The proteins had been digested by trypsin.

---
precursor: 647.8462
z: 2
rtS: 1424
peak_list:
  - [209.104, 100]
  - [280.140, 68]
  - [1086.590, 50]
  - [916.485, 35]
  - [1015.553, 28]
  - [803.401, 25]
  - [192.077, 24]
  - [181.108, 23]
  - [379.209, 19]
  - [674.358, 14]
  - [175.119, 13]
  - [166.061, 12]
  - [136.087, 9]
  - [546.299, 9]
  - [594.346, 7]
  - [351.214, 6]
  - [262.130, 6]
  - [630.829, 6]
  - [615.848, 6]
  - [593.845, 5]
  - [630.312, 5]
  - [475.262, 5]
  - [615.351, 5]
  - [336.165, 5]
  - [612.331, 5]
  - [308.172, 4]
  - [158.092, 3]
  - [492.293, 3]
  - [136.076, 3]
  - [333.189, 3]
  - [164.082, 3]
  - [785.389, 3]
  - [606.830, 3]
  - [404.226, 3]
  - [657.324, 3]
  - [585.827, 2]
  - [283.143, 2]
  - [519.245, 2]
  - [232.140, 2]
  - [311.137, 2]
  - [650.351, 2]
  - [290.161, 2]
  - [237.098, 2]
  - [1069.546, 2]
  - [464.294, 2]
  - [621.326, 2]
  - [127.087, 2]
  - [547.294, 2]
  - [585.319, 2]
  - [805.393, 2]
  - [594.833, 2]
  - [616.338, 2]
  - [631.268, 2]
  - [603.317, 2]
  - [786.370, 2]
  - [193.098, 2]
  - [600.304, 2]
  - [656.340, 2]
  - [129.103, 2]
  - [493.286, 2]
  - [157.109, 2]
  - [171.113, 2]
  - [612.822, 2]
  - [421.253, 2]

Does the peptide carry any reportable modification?
No.

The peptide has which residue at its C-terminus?
R, that is, arginine.

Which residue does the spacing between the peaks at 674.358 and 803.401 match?
The two peaks differ by 129.043; this matches glutamate (E), residue mass 129.043.

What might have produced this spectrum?
AHAVIEQAAATGR
Posterior probability: 99%
Not ruled out: none

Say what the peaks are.
y1-H2O at 157.109 | y1-NH3 at 158.092 | int(AV) at 171.113 | y1 at 175.119 | a2 at 181.108 | b2 at 209.104 | y2 at 232.140 | b3-H2O at 262.130 | b3 at 280.140 | int(HAV) at 308.172 | y3 at 333.189 | a4 at 351.214 | b4 at 379.209 | y4 at 404.226 | int(HAVI) at 421.253 | y5 at 475.262 | b5 at 492.293 | y6 at 546.299 | y12^2 at 612.331 | y7 at 674.358 | y8-H2O at 785.389 | y8-NH3 at 786.370 | y8 at 803.401 | y9 at 916.485 | y10 at 1015.553 | y11 at 1086.590

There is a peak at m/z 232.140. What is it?
The peak at m/z 232.140 is y2: the last 2 residues (GR), charge 1+.

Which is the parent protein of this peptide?
Poly A polymerase head domain-containing protein (PTSG_07347, F2UJ56, Salpingoeca rosetta), residues 5 to 17.

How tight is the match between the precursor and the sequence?
Theory gives m/z 647.8468; the error is then -0.8 ppm.

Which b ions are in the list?
b2, b3, b4 and b5.